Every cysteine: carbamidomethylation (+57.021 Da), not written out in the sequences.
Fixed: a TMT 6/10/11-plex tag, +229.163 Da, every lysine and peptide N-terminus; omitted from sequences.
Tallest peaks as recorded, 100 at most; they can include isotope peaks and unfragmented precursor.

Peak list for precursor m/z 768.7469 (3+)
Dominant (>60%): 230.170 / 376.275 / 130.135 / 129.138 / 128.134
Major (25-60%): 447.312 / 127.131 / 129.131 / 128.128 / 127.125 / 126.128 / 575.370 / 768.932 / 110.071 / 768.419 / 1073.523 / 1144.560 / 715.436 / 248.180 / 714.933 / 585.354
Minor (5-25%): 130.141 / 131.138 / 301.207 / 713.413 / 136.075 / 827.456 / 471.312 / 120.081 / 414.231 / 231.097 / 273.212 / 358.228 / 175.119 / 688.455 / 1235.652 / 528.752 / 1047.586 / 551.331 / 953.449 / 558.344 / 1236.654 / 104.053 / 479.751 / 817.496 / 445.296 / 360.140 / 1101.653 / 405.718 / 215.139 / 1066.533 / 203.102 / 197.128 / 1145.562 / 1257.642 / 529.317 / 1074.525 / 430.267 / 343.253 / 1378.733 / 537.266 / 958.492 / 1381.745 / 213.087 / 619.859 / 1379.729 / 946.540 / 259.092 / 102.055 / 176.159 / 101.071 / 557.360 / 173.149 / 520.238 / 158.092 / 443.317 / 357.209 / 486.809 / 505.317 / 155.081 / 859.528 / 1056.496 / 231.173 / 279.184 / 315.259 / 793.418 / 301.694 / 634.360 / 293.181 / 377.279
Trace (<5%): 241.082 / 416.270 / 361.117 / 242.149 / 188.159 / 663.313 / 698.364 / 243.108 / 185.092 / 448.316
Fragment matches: y1 376.275, y2 447.312, y3 575.370, y4 688.455, y5 817.496, y6 946.540, y7 1047.586, b1 301.207, b2 358.228, b3 471.312, b4 585.354, b5 713.413, b6 827.456, b7 958.492, b8 1073.523, b9 1144.560, b10 1257.642, y3-H2O 557.360, y3-NH3 558.344, b8-NH3 1056.496, a1 273.212, a3 443.317, int. IT-H2O 197.128, int. TE-CO 203.102, int. TE-H2O 213.087, int. IT 215.139, int. TE 231.097, int. EE-H2O 241.082, int. LQ 242.149, int. NQ 243.108, int. EE 259.092, int. TEE 360.140, int. NMD 361.117, imm(Q) 101.071, imm(E) 102.055, imm(M) 104.053, whole tag 230.170, reporter 126.128, reporter 127.125, reporter 127.131, reporter 128.128, reporter 128.134, reporter 129.131, reporter 129.138, reporter 130.135, reporter 130.141, reporter 131.138, whole tag iso1 231.173, y1 iso1 377.279, y2 iso1 448.316, b8 iso1 1074.525, b9 iso1 1145.562
Candidate sequences: {"AGLNQNMDAITEELQAK": "99%"}
Mods: only the fixed ones
Chemical formula: C92[13C]8H168N24[15N]2O33S
Cleavages seen: 16 of 16
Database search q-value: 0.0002
Protein match: Microtubule-actin cross-linking factor 1, isoforms 1/2/3/4 (Macf1, Q9QXZ0)
Location: 4949-4965

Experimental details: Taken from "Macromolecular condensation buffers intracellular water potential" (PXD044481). Sampled organism(s): Mus musculus. Primary mouse lung fibroblasts were adapted for two weeks to different temperatures and medium osmolarities to study proteome and phosphoproteome adaptation to changes in water potential. Ten samples (five conditions in duplicate) were TMT-labelled, pooled and fractionated. Recorded for this sample: material: primary lung fibroblasts; tmt channels: control, hypoosmotic, hyperosmotic, low temperature, high temperature (duplicates) mixed in one run. Cleaved with trypsin. Measured on Q Exactive (HCD).